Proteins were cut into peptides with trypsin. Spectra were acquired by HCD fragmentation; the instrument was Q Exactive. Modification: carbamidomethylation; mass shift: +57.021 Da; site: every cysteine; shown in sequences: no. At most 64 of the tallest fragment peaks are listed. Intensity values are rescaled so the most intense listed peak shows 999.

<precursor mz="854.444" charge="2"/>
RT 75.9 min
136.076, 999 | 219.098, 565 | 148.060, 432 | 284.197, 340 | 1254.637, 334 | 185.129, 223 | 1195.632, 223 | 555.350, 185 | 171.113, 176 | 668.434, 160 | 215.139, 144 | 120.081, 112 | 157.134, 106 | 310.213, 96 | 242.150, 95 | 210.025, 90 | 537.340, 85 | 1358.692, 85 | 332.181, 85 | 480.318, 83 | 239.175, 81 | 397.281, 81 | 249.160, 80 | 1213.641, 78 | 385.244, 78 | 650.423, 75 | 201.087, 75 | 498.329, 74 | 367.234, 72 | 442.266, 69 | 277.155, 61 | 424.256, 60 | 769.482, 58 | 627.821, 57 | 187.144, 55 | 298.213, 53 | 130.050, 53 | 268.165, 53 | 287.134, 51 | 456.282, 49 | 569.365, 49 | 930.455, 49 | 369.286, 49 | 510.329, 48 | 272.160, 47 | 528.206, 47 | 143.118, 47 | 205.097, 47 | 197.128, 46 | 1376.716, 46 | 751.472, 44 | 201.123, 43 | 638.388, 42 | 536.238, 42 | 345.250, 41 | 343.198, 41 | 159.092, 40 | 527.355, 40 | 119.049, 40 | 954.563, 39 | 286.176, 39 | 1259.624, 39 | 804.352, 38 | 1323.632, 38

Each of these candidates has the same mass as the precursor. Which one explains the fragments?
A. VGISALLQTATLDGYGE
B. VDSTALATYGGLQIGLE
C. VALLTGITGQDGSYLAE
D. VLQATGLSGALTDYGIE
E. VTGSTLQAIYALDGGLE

Best fit: C
Tally of matched b and y ions: 2 for A, 1 for B, 13 for C, 1 for D and 2 for E.

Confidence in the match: 0.99
Fragment annotation:
148.060,y1
219.098,y2
332.181,y3
171.113,b2
284.197,b3
397.281,b4
498.329,b5
555.350,b6
668.434,b7
769.482,b8
954.563,b10
1213.641,b13
1376.716,b14
130.050,y1-H2O
201.087,y2-H2O
480.318,b5-H2O
537.340,b6-H2O
650.423,b7-H2O
751.472,b8-H2O
1195.632,b13-H2O
1358.692,b14-H2O
143.118,a2
369.286,a4
527.355,a6
157.134,int AL-CO
185.129,int AL
187.144,int LT-CO
197.128,int LT-H2O
215.139,int LT
249.160,int YL-CO
272.160,int LTG
277.155,int YL
287.134,int TGQ
298.213,int ALL
385.244,int LLTG
136.076,immonium Y